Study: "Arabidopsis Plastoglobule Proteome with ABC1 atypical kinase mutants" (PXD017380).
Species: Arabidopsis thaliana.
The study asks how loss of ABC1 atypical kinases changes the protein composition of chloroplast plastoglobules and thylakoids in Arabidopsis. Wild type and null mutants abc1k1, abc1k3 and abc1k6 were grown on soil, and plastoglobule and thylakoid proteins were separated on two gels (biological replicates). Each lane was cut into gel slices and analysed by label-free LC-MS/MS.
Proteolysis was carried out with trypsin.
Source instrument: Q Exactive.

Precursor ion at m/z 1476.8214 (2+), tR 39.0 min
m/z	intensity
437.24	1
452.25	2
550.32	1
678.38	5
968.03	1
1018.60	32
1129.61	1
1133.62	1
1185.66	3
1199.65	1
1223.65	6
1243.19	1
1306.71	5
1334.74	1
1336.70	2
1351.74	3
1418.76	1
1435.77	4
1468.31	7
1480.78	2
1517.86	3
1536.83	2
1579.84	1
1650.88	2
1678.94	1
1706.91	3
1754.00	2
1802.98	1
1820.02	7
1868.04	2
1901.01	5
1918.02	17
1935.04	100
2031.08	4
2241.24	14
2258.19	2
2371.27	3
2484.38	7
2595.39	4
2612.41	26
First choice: NGIAVEKPIYNHVTGLLDPPELIQPPK
Conf.: high
Monoisotopic mass: 2951.6120 Da
Mass error: +5.5 ppm
Intensity explained: 90%
Cleavages seen: 14 of 26
From protein: Phosphoribulokinase, chloroplastic (At1g32060, P25697)
Precursor neutral mass: 2951.628 Da
What each peak is: 1018.60 y9; 1133.62 y10; 1517.86 y14; 1754.00 y16; 1868.04 y17; 2241.24 y20; 1334.74 y24(2+); 1199.65 b11; 1336.70 b12; 1435.77 b13; 1536.83 b14; 1706.91 b16; 1820.02 b17; 1935.04 b18; 968.03 b18(2+); 2258.19 b21; 1129.61 b21(2+); 2371.27 b22; 2484.38 b23; 2612.41 b24; 1306.71 b24(2+); 452.25 y4-NH3; 1418.76 b13-NH3; 1802.98 b17-NH3; 1918.02 b18-NH3; 2595.39 b24-NH3; 1678.94 a16; 1468.31 parent-NH3(2+); 437.24 internal PPEL; 550.32 internal PPELI; 678.38 internal PPELIQ